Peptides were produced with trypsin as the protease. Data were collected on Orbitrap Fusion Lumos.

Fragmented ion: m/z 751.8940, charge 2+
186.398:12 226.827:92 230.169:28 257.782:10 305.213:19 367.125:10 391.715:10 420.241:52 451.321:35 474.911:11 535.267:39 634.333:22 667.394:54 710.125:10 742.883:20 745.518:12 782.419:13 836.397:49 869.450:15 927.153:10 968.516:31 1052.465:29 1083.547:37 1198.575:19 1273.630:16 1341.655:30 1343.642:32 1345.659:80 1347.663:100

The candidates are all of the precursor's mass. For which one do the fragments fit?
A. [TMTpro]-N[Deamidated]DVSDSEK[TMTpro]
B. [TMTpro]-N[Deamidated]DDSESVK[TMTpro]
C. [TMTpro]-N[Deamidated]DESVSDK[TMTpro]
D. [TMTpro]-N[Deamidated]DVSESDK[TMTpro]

(A)
Matched b and y ions stand at 12 for A, 6 for B, 6 for C and 10 for D.

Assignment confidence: 0.99
Annotation: cleaved tag = 305.213, y4^2 = 391.715, b1 = 420.241, y1 = 451.321, b2 = 535.267, b3 = 634.333, y3 = 667.394, precursor-H2O^2 = 742.883, y4 = 782.419, b5 = 836.397, y5 = 869.450, y6 = 968.516, b7 = 1052.465, y7 = 1083.547